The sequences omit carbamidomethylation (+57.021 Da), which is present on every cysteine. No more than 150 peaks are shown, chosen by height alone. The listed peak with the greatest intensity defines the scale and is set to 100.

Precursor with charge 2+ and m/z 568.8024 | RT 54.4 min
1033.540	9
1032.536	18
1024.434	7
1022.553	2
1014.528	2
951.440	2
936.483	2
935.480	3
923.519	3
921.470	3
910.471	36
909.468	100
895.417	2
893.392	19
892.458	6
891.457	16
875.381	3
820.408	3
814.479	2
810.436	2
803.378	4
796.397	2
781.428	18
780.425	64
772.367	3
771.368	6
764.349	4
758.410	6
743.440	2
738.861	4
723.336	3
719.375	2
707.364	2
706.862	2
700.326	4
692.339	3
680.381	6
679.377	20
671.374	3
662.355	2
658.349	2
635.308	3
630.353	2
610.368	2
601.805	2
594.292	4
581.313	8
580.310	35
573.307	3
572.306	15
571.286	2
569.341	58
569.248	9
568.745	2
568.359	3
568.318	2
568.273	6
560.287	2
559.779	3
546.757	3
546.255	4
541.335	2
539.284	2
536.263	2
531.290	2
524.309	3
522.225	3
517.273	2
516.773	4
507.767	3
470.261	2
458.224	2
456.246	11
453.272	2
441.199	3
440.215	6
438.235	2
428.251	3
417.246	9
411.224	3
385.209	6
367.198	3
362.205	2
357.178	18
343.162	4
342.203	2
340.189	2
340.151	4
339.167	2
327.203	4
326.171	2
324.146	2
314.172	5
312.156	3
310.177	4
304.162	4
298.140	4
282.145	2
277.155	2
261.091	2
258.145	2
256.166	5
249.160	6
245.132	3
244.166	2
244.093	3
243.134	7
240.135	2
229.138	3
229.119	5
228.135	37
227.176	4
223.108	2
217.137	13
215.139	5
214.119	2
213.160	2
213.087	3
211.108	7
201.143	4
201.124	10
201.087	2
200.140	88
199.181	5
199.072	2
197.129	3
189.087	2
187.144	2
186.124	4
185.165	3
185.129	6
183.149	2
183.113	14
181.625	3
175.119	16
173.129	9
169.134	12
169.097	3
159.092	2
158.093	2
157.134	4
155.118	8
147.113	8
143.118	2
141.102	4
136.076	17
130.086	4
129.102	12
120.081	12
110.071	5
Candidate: NLETVYLER
Posterior probability: 99%
Elemental formula: C50H81N13O17; Cleavages seen: 8 of 8; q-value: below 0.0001
Fragment matches: y1 = 175.119, y2 = 304.162, y3 = 417.246, y4 = 580.310, y5 = 679.377, y5^2 = 340.189, y6 = 780.425, y7 = 909.468, y8 = 1022.553, b2 = 228.135, b3 = 357.178, b4 = 458.224, y1-NH3 = 158.093, y4-NH3^2 = 282.145, y5-NH3 = 662.355, y7-H2O = 891.457, b2-NH3 = 211.108, b3-H2O = 339.167, b3-NH3 = 340.151, b4-H2O = 440.215, b4-NH3 = 441.199, b5-H2O = 539.284, a2 = 200.140, prec-NH3^2 = 560.287, TV-CO internal = 173.129, TV-H2O internal = 183.113, TV internal = 201.124, LE-CO internal = 215.139, LE internal = 243.134, YL-CO internal = 249.160, YL internal = 277.155, imm Y = 136.076, a2 isotope = 201.143, b2 isotope = 229.138, y4 isotope = 581.313, y5 isotope = 680.381, y6 isotope = 781.428, y7-H2O isotope = 892.458, y7 isotope = 910.471

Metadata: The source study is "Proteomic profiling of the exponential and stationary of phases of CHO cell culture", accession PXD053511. Species of origin: Cricetulus griseus. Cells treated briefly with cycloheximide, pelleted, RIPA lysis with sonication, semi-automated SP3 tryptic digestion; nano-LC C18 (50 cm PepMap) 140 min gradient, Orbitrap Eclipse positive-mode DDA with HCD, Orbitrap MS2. Sample conditions: strain: CHO-K1GS (non-antibody producing); material: cell pellet; medium: CD FortiCHO with 4 mM L-glutamine; treatment: cycloheximide before harvest; dose: 100 µg/ml for 5 min; time: 96 h (exponential phase). For digestion, trypsin was used. MS2 spectra: HCD, acquired on Orbitrap Eclipse.